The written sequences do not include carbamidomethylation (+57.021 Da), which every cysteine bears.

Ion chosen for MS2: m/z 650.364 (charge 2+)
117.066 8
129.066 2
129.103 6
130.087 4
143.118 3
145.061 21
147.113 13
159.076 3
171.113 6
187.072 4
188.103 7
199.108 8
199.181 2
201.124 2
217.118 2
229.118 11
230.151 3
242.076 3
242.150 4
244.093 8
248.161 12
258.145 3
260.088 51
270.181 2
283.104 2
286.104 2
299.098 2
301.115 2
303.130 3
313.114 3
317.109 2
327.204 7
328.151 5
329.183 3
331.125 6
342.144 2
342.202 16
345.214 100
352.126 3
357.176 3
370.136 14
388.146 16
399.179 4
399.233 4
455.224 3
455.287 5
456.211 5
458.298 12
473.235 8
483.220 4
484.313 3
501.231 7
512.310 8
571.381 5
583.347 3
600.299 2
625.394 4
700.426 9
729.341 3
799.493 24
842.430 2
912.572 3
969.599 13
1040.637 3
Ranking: {"SGDAGIVELIPTK": "99%"}
Chemical formula: C57H98N14O20; Calculated mass: 1298.7082 Da; Share of listed intensity explained: 88%; Bonds covered: 11 of 12; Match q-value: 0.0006
Ion assignments: 117.066: a(2); 129.066: int AG; 129.103: y(1)-H2O; 130.087: y(1)-NH3; 143.118: int GI-CO; 145.061: b(2); 147.113: y(1); 159.076: int DA-CO; 171.113: int GI; 187.072: int DA; 199.108: int PT; 201.124: int VE-CO; 229.118: int VE; 230.151: y(2)-H2O; 242.076: b(3)-H2O; 242.150: int AGI; 244.093: int GDA; 248.161: y(2); 260.088: b(3); 270.181: int GIV; 301.115: int GDAG; 303.130: a(4); 313.114: b(4)-H2O; 327.204: y(3)-H2O; 331.125: b(4); 342.202: y(6)-NH3++; 345.214: y(3); 357.176: int DAGI; 370.136: b(5)-H2O; 388.146: b(5); 455.287: int IVEL; 458.298: y(4); 473.235: a(6); 483.220: b(6)-H2O; 501.231: b(6); 512.310: y(10)-NH3++; 571.381: y(5); 600.299: b(7); 700.426: y(6); 729.341: b(8); 799.493: y(7); 842.430: b(9); 912.572: y(8); 969.599: y(9); 1040.637: y(10)

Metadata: The protease used was trypsin. These are HCD spectra.